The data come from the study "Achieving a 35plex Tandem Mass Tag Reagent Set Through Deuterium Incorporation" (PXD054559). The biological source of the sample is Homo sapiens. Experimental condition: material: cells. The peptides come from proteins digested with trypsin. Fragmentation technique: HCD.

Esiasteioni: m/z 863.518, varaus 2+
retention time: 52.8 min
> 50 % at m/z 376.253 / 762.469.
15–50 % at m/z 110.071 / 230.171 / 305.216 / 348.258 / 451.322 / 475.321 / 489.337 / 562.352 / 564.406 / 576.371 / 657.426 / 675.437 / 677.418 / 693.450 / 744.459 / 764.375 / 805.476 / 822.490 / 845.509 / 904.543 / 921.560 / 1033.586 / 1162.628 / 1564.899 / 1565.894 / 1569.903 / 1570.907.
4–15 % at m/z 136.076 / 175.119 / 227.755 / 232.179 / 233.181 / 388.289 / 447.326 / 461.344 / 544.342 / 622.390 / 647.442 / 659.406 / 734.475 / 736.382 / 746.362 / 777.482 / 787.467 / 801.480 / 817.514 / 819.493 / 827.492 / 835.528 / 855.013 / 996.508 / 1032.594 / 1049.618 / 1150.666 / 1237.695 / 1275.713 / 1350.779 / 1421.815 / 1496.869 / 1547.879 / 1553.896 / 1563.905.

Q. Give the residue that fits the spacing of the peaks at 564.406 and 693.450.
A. Delta = 129.044; match: glutamate (E) (residue mass 129.043).

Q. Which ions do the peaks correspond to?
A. intact tag (305.216), a1+ (348.258), b1+ (376.253), y1+ (451.322), a2+ (461.344), b2+ (489.337), y2+ (564.406), b3+ (576.371), b4-H2O+ (659.406), y3-H2O+ (675.437), b4+ (677.418), y3+ (693.450), a5+ (777.482), b5-H2O+ (787.467), b5+ (805.476), y4+ (822.490), p-NH3++ (855.013), b6+ (904.543), y5+ (921.560), y6-NH3+ (1032.594), b7+ (1033.586), y6+ (1049.618), y7+ (1150.666), b8+ (1162.628), y8+ (1237.695), b9+ (1275.713), y9+ (1350.779)

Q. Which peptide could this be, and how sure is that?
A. {"[+304.2071]-ALSTQVEELK[+304.2071]": "99%"}